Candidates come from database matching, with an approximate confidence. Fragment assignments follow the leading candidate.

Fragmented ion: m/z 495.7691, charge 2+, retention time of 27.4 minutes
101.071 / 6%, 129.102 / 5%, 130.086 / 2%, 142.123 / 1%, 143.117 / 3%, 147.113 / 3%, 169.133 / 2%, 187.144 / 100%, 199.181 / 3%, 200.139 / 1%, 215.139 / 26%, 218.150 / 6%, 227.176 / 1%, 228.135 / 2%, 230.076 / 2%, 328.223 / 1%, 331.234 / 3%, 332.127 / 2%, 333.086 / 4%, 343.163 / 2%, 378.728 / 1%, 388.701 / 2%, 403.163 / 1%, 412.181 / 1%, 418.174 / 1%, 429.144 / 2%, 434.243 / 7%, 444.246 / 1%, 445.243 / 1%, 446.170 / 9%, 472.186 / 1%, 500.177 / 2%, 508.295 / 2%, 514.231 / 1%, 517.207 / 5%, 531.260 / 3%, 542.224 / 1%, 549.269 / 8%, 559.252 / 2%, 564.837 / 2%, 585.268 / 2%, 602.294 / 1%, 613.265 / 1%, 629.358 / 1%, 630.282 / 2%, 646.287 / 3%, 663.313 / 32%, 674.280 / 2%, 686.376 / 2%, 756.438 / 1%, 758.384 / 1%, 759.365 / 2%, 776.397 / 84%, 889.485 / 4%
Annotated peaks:
* 129.10 = y1-18
* 130.09 = y1-17
* 147.11 = y1
* 187.14 = a2
* 199.18 = internal-LL-28
* 200.14 = y2-18
* 215.14 = b2
* 218.15 = y2
* 227.18 = internal-LL
* 228.14 = internal-LN
* 230.08 = internal-ND
* 328.22 = b3
* 331.23 = y3
* 332.13 = internal-DCL
* 333.09 = internal-NDC
* 343.16 = internal-LND
* 388.70 = y7(2+)
* 403.16 = internal-DCLA
* 434.24 = y4
* 445.24 = y8(2+)
* 446.17 = internal-LNDC
* 531.26 = y5-18
* 549.27 = y5
* 646.29 = y6-17
* 663.31 = y6
* 758.38 = y7-18
* 759.37 = y7-17
* 776.40 = y7
* 889.49 = y8
Peptide call: TLLNDCLAK [0.99]
Mods: none
Calculated monoisotopic mass: 989.5216 Da
Share of listed intensity explained: 87%
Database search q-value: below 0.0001
Species: Akkermansia muciniphila
Observed mass: 989.524 Da

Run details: Taxon: Akkermansia muciniphila ATCC BAA-835. Cell pellets lysed by sonication in Tris buffer, proteins reduced, alkylated and trypsin digested; peptides analysed by nanoLC-MS/MS on an nLC1000 with an Orbitrap Exploris 480. Experimental condition: strain: MucT (ATCC BAA-835); material: cells; medium: basal medium; treatment: vehicle control; time: 21 h. Cleaved with trypsin. Fragmentation: HCD; instrument: Orbitrap Exploris 480.